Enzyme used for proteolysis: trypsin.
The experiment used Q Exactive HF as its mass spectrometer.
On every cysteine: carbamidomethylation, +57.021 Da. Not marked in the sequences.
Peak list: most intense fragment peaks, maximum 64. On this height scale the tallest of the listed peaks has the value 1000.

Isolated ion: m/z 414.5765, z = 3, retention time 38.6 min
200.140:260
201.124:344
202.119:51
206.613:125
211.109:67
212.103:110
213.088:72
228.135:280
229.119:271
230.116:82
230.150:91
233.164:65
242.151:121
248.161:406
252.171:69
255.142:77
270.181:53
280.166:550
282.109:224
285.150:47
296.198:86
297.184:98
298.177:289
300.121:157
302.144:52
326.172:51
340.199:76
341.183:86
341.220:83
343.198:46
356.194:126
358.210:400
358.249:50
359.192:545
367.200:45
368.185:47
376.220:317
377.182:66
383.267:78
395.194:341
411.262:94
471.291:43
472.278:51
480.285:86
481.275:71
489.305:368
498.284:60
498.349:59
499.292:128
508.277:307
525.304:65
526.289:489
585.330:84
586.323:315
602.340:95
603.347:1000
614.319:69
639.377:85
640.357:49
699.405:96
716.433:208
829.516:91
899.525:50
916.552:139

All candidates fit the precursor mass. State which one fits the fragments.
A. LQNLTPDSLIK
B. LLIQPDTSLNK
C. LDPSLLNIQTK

The answer is C, LDPSLLNIQTK.

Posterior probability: 99%
Peak annotations: LN-CO internal at 200.140, a2 at 201.124, QT-CO internal at 202.119, b2-H2O at 211.109, QT-H2O internal at 212.103, DP internal at 213.088, LN internal at 228.135, b2 at 229.119, QT internal at 230.116, y2-H2O at 230.150, IQ internal at 242.151, y2 at 248.161, DPS-H2O internal at 282.109, a3 at 298.177, DPS internal at 300.121, b3 at 326.172, LLN internal at 341.220, IQT internal at 343.198, NIQ internal at 356.194, y3-H2O at 358.210, y3-NH3 at 359.192, y3 at 376.220, b4-H2O at 395.194, PSLL internal at 411.262, y4-H2O at 471.291, y4-NH3 at 472.278, y4 at 489.305, b5-H2O at 508.277, PSLLN internal at 525.304, b5 at 526.289, y5-NH3 at 586.323, y5 at 603.347, b6 at 639.377, y6-NH3 at 699.405, y6 at 716.433, y7 at 829.516, y8-NH3 at 899.525, y8 at 916.552